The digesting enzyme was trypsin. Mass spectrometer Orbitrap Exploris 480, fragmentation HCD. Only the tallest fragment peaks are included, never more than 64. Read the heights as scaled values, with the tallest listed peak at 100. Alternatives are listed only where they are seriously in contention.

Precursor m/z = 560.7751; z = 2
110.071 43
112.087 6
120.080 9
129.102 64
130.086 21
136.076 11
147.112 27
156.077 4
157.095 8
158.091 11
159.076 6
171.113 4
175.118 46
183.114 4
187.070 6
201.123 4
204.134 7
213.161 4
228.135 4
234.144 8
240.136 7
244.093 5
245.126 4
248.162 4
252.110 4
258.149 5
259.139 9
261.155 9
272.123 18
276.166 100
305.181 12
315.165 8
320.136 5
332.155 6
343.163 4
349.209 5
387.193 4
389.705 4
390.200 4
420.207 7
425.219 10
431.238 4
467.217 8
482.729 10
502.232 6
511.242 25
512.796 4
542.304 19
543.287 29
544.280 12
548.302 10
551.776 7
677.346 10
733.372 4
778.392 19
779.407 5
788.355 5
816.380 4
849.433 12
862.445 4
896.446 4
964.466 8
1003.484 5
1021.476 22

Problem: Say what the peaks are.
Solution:
| m/z | ion |
|---|---|
| 147.112 | y1 +K |
| 234.144 | y2 +S |
| 305.181 | y3 +A |
| 420.207 | y4 +D |
| 548.302 | y5 +K |
| 677.346 | y6 +E |
| 778.392 | y7 +T |
| 389.705 | y7²⁺ |
| 849.433 | y8 +A |
| 425.219 | y8²⁺ |
| 964.466 | y9 +D |
| 482.729 | y9²⁺ |
| 1021.476 | y10 +G |
| 511.242 | y10²⁺ |
| 157.095 | b2 +VG |
| 272.123 | b3 +D |
| 343.163 | b4 +A |
| 816.380 | b8 |
| 130.086 | y1-NH3 |
| 502.232 | y10-H2O²⁺ |
| 129.102 | a2 |
| 315.165 | a4 |
| 551.776 | precursor-H2O²⁺ |
| 159.076 | int AS |
| 187.070 | int DA |
| 244.093 | int GDA |

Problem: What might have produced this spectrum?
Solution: VGDATEKDASK - confident

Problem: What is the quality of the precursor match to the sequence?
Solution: Against the calculated m/z of 560.7777, the error is -4.6 ppm.

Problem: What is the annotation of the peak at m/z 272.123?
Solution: The ion b3 accounts for m/z 272.123: the first 3 residues (VGD), charge 1+.

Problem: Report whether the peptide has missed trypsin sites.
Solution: Yes, 1; the enzyme did not cut after K7.